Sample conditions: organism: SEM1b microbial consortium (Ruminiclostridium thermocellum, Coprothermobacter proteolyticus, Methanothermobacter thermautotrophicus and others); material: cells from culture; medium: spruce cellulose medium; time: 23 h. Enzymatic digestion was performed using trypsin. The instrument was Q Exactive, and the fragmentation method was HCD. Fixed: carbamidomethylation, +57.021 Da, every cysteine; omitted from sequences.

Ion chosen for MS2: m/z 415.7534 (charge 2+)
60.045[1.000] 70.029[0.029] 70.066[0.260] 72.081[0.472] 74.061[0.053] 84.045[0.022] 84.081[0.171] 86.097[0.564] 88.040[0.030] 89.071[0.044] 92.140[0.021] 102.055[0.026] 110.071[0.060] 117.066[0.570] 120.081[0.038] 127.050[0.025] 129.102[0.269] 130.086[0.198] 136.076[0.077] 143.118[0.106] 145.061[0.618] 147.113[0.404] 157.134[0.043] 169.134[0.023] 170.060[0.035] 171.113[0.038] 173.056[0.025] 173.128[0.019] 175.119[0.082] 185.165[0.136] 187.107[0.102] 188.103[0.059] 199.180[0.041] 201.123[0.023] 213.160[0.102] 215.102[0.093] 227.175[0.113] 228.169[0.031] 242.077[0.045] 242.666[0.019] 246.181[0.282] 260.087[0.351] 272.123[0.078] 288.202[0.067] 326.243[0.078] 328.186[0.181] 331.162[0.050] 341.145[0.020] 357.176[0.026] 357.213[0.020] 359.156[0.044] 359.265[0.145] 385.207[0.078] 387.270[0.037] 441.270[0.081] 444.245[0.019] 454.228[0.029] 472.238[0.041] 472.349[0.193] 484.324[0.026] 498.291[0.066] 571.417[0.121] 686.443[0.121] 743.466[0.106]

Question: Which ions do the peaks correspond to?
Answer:
147.113,y1
246.181,y2
359.265,y3
472.349,y4
571.417,y5
686.443,y6
743.466,y7
145.061,b2
260.087,b3
359.156,b4
472.238,b5
129.102,y1-H2O
130.086,y1-NH3
228.169,y2-H2O
127.050,b2-H2O
242.077,b3-H2O
341.145,b4-H2O
454.228,b5-H2O
60.045,a1
117.066,a2
331.162,a4
444.245,a5
173.056,internal-GD
185.165,internal-VL-CO
187.107,internal-DV-CO
199.180,internal-LL-CO
213.160,internal-VL
215.102,internal-DV
227.175,internal-LL
272.123,internal-GDV
326.243,internal-VLL
328.186,internal-DVL
385.207,internal-GDVL
441.270,internal-DVLL
72.081,immonium V
84.081,immonium K-NH3
86.097,immonium L/I
88.040,immonium D

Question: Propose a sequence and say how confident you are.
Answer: SGDVLLVK
Confidence in the match: near certain

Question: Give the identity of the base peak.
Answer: At m/z 60.045: a1, corresponding to the first residue (S), charge 1+, minus CO.

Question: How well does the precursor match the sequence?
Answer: That is an error of +1.6 ppm, since the calculated m/z is 415.7527.